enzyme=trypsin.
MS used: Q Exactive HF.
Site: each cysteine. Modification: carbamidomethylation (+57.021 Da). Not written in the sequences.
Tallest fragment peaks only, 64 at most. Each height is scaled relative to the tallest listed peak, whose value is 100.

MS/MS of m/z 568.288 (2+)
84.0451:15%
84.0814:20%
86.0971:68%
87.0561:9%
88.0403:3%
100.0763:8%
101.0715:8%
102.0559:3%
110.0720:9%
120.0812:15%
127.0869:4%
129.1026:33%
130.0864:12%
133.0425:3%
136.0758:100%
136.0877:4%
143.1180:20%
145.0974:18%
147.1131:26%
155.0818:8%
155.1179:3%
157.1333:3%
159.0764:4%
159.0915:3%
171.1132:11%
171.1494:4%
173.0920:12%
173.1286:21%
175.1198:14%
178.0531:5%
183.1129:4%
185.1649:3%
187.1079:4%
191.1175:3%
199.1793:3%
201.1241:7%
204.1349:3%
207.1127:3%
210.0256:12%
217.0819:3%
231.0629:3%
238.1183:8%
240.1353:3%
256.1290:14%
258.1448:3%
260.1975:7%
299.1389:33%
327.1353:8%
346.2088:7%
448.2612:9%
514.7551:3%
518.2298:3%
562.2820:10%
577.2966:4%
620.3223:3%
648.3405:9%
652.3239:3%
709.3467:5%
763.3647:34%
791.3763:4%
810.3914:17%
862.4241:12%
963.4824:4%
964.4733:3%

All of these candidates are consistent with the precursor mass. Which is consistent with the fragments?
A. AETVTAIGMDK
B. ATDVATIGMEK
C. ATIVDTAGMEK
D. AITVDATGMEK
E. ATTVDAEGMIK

Chosen: E (ATTVDAEGMIK).

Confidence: high
Ion assignments: {"147.1131": "y1", "260.1975": "y2", "448.2612": "y4", "577.2966": "y5", "648.3405": "y6", "763.3647": "y7", "862.4241": "y8", "963.4824": "y9", "173.0920": "b2", "129.1026": "y1-18", "130.0864": "y1-17", "155.0818": "b2-18", "256.1290": "b3-18", "145.0974": "a2", "84.0451": "imm. E-18", "84.0814": "imm. K-17", "86.0971": "imm. L/I", "88.0403": "imm. D", "102.0559": "imm. E"}